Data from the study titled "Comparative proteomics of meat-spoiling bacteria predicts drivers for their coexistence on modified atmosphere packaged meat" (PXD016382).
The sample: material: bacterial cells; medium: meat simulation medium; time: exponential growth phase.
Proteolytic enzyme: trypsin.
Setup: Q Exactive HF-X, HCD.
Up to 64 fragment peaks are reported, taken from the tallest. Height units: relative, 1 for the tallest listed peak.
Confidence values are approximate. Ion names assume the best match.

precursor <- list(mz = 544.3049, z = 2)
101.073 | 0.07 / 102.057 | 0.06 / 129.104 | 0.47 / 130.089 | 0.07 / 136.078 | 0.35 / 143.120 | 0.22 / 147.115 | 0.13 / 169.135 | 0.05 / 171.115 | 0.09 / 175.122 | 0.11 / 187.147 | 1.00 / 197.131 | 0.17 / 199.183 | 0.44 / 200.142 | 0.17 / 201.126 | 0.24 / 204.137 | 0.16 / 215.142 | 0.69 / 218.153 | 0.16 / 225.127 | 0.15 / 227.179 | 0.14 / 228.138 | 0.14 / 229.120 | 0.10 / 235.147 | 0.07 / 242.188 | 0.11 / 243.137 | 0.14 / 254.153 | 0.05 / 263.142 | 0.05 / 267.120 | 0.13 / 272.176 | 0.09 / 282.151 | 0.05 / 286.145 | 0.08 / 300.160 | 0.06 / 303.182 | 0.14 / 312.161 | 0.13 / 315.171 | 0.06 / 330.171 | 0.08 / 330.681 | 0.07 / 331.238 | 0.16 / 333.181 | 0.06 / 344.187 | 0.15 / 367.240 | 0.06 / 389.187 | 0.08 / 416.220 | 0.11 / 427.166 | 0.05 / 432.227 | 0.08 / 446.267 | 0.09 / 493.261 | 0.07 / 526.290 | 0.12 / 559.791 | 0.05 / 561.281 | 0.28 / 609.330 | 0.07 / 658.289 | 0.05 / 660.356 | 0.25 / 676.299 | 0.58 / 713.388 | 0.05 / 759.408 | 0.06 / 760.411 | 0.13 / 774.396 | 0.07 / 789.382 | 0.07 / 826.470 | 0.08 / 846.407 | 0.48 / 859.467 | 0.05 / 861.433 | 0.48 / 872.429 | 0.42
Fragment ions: y1 at 175.122 | y2 at 272.176 | y4^2 at 282.151 | y5 at 660.356 | y5^2 at 330.681 | y6 at 774.396 | y7 at 861.433 | b2 at 227.179 | a2 at 199.183 | immonium Q at 101.073 | immonium Y at 136.078
Top candidate: IISNPYQPR - 0.99
PTMs: none; Precursor mass error: +12.0 ppm; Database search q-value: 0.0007; Source protein: Chromosome partitioning protein ParB (parB, A0A1D2LMS2); Position in protein: 32-40; Neutral mass: 1086.595 Da; Stretches of unproven order: Y6-Q7